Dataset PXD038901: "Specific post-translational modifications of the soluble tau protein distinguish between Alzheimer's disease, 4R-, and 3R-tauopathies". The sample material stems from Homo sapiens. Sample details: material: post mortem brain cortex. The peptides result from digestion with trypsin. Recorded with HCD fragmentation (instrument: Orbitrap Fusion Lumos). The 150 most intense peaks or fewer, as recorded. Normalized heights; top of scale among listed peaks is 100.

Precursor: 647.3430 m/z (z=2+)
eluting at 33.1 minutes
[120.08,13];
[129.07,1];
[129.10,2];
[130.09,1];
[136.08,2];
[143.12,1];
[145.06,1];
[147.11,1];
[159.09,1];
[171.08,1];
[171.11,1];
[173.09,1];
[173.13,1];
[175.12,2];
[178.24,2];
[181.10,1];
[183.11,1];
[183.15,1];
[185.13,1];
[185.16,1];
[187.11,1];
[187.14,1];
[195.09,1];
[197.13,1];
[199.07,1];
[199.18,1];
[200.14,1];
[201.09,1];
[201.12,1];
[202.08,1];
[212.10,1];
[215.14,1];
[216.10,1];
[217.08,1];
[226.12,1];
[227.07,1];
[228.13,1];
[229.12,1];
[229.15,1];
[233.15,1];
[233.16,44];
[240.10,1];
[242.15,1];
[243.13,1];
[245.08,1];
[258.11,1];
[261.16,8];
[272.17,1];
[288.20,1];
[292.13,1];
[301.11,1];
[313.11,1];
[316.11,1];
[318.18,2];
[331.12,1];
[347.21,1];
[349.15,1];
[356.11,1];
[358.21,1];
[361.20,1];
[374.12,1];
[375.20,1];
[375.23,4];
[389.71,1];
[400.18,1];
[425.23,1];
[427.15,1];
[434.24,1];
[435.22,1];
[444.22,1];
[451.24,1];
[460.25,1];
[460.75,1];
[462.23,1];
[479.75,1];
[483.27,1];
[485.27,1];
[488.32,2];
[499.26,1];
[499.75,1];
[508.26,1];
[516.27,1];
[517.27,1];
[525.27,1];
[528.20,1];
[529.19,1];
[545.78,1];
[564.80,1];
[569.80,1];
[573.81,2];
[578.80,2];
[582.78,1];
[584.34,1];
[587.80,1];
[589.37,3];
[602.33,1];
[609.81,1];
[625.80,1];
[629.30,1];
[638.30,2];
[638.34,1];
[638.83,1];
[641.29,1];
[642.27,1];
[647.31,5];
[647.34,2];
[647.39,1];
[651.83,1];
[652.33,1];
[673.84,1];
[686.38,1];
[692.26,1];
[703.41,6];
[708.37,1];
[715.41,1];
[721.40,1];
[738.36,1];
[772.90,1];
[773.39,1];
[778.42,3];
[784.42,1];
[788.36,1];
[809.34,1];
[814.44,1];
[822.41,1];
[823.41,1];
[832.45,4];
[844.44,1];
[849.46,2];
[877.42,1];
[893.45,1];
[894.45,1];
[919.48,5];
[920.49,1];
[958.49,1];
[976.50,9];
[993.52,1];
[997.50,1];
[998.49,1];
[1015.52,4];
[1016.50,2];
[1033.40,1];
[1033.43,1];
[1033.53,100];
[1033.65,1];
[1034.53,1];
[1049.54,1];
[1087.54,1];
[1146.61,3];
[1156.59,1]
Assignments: 120.08 (immonium F); 143.12 (IG-CO internal); 145.06 (GS internal); 171.11 (IG internal); 173.13 (LS-CO internal); 175.12 (y1); 183.11 (LS-H2O internal); 187.14 (TL-CO internal); 197.13 (TL-H2O internal); 199.07 (SE-H2O internal); 201.12 (LS internal); 202.08 (GGS internal); 215.14 (TL internal); 216.10 (NT internal); 217.08 (SE internal); 228.13 (IGG internal); 233.16 (a2); 261.16 (b2); 288.20 (y2); 313.11 (SEN-H2O internal); 318.18 (b3); 331.12 (SEN internal); 347.21 (a4); 358.21 (y3-NH3); 375.20 (b4); 375.23 (y3); 434.24 (a5); 444.22 (b5-H2O); 451.24 (y8-H2O++); 460.25 (y8++); 462.23 (b5); 479.75 (y9-H2O++); 488.32 (y4); 508.26 (y10-H2O++); 517.27 (y10++); 564.80 (y11-H2O++); 573.81 (y11++); 589.37 (y5); 638.34 (parent-H2O++); 638.83 (parent-NH3++); 647.34 (parent++); 686.38 (y6-NH3); 703.41 (y6); 788.36 (b8-H2O); 814.44 (y7-H2O); 832.45 (y7); 919.48 (y8); 920.49 (y8 13C); 958.49 (y9-H2O); 976.50 (y9); 1015.52 (y10-H2O); 1016.50 (y10-NH3); 1033.53 (y10); 1034.53 (y10 13C); 1146.61 (y11)
Hits:
#1 FIGGSENTLSLR (99%)
PTMs: none | Molecular formula: C56H92N16O19 | Calculated monoisotopic mass: 1292.6725 Da | Precursor mass error: -0.8 ppm | Share of listed intensity explained: 80% | Bonds covered: 11 of 11 | Termini: one end was not made by the enzyme | Residues the ladder does not order: none